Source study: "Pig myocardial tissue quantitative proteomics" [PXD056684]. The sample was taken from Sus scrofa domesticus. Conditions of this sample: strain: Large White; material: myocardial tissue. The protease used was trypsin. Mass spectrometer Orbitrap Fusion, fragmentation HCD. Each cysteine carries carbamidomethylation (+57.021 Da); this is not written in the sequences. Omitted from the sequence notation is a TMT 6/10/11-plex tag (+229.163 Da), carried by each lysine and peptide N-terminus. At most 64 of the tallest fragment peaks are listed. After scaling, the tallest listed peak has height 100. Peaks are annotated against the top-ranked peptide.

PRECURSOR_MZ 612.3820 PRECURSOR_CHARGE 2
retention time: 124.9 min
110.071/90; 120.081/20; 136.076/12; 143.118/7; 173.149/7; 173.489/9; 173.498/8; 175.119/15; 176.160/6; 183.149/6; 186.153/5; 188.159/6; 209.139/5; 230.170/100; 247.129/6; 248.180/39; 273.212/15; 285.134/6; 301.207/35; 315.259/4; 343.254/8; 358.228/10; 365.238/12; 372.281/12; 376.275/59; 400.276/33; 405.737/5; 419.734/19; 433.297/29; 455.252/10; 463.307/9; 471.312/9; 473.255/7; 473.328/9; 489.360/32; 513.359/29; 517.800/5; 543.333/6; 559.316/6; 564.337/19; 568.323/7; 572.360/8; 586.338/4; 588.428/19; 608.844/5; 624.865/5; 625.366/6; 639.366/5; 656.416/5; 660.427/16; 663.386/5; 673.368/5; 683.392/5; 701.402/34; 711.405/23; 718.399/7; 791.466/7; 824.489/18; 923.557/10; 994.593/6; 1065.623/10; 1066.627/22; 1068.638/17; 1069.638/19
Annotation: 376.275 y1; 433.297 y2; 564.337 y3; 711.405 y4; 824.489 y5; 923.557 y6; 301.207 b1; 400.276 b2; 513.359 b3; 660.427 b4; 791.466 b5; 273.212 a1; 372.281 a2; 120.081 imm. F; 230.170 tag ion
Best candidate: AVLFMGK (confidence 0.99)
Theoretical neutral mass: 1222.7513 Da
Mass error: -1.6 ppm
Matched intensity: 43%
Protein match: Alpha-1-antitrypsin (SERPINA1, P50447)
Observed mass: 1222.749 Da